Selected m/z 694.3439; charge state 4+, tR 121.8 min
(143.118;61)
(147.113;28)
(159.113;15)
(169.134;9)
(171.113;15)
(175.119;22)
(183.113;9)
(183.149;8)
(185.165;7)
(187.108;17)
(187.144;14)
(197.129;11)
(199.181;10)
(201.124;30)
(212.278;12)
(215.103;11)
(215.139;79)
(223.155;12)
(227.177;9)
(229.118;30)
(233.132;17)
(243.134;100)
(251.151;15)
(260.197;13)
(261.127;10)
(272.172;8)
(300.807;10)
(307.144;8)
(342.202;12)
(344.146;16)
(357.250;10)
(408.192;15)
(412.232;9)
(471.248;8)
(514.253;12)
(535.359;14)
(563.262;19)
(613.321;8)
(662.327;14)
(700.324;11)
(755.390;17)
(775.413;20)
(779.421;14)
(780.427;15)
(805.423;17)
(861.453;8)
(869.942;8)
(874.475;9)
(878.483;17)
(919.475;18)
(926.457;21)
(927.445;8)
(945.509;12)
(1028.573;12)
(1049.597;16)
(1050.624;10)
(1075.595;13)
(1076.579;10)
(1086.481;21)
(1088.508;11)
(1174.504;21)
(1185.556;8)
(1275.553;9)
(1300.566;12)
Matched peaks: 147.113 y1 | 307.144 y2 | 408.192 y3 | 755.390 y6 | 926.457 y8 | 1086.481 y9 | 1185.556 y10 | 1300.566 y11 | 700.324 y12(2+) | 171.113 b2 | 143.118 a2
Candidates, best first: {"GINTFLHTSFASVVDVC[Carbamidomethyl]GNPHITC[Carbamidomethyl]K": "probable, 90%"}
Modified residues: carbamidomethylation on C17 and carbamidomethylation on C24
Molecular formula: C121H188N34O37S2
Theoretical neutral mass: 2773.3316 Da
Error: +5.4 ppm
Bonds covered: 10 of 24
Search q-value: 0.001
Observed mass: 2773.346 Da
Stretches of unproven order: G1-I2, N3-V13, G18-N19, P20-I22
Probably mixed in: DLDVAVLVGSM[Oxidation]PR, charge 2, m/z 694.37; its peaks: 175.119 y1 | 229.118 b2 | 272.172 y2 | 344.146 b3 | 514.253 b5 | 563.262 y5 | 613.321 b6 | 662.327 y6 | 775.413 y7

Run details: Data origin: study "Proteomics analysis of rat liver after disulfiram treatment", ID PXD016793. The origin of the sample is Rattus norvegicus. Protein cleavage by trypsin. Spectra were acquired by HCD fragmentation; the instrument was Q Exactive.